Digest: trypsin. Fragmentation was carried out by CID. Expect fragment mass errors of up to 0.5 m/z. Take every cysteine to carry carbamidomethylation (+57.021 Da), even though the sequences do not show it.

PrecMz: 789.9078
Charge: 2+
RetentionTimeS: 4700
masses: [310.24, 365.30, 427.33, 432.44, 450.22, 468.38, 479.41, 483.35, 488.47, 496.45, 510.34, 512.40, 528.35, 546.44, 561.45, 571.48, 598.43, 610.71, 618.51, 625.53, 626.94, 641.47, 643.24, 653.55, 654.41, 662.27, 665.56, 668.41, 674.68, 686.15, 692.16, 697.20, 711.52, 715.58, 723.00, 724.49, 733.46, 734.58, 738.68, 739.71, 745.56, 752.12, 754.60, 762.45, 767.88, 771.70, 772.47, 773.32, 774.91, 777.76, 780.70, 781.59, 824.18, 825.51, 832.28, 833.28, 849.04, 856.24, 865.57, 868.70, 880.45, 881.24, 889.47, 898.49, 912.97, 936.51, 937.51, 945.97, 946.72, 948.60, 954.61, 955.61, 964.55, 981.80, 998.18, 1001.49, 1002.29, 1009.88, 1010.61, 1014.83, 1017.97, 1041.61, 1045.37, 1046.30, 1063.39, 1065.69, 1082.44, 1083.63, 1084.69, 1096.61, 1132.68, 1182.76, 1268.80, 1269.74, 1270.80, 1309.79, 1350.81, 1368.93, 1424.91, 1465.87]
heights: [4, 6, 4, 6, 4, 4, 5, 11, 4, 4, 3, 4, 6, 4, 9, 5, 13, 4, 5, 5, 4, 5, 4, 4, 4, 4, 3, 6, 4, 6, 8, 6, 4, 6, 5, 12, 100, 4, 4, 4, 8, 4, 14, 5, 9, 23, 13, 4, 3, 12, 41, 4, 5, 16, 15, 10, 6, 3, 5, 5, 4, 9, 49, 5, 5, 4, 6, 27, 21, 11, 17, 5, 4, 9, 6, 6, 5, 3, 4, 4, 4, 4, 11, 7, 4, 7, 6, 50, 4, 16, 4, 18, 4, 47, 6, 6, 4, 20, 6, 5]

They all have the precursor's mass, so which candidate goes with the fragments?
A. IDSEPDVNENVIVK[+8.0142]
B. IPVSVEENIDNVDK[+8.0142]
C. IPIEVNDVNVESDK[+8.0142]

IPVSVEENIDNVDK[+8.0142] (B). b and y ion matches: 4 for A, 20 for B and 8 for C.

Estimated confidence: almost certain, 99%
Fragment matches:
310.24  b3
468.38  a5
483.35  y4
496.45  b5
598.43  y5
625.53  b6
711.52  y6
724.49  y13-18^2+
733.46  y13^2+
754.60  b7
780.70  precursor-18^2+
825.51  y7
868.70  b8
936.51  y8-18
937.51  y8-17
954.61  y8
955.61  y8 iso1
964.55  b9-17
1065.69  y9-18
1083.63  y9
1084.69  y9 iso1
1096.61  b10
1182.76  y10
1269.74  y11
1270.80  y11 iso1
1309.79  b12
1350.81  y12-18
1368.93  y12
1424.91  b13
1465.87  y13